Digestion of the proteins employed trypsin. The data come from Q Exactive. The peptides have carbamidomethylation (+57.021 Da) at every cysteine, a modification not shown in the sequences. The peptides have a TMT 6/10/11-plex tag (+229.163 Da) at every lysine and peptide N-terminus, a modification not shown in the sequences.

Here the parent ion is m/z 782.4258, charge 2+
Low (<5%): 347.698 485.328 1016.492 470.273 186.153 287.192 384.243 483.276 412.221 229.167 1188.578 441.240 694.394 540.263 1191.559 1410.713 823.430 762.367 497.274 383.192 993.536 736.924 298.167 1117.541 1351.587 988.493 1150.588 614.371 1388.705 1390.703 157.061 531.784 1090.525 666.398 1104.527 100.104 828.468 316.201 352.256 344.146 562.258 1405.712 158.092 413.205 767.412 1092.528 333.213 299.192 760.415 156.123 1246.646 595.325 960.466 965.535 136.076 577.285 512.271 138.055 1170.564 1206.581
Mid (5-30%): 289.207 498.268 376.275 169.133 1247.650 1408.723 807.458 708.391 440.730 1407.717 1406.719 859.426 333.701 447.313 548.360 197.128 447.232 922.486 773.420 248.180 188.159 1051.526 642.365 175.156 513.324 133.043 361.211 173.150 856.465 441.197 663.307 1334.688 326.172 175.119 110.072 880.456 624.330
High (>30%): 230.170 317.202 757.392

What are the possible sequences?
SPVEDVCTAK
Confidence in the match: 0.99

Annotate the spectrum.
133.04	imm(C(cam))
230.17	cleaved tag
289.21	a1+
317.20	b1+
326.17	internal PVE
344.15	internal VED
376.28	y1+
441.20	internal PVED
447.31	y2+
485.33	a3+
513.32	b3+
540.26	internal PVEDV
548.36	y3+
614.37	a4+
624.33	y9++
642.37	b4+
708.39	y4+
757.39	b5+
773.42	p-H2O++
807.46	y5+
828.47	a6+
856.47	b6+
922.49	y6+
988.49	a7+
1016.49	b7+
1051.53	y7+
1117.54	b8+
1150.59	y8+
1170.56	b9-H2O+
1188.58	b9+
1247.65	y9+

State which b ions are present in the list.
b1, b3, b4, b5, b6, b7, b8 and b9.

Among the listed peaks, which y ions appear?
y1, y2, y3, y4, y5, y6, y7, y8 and y9.

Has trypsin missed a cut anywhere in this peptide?
No.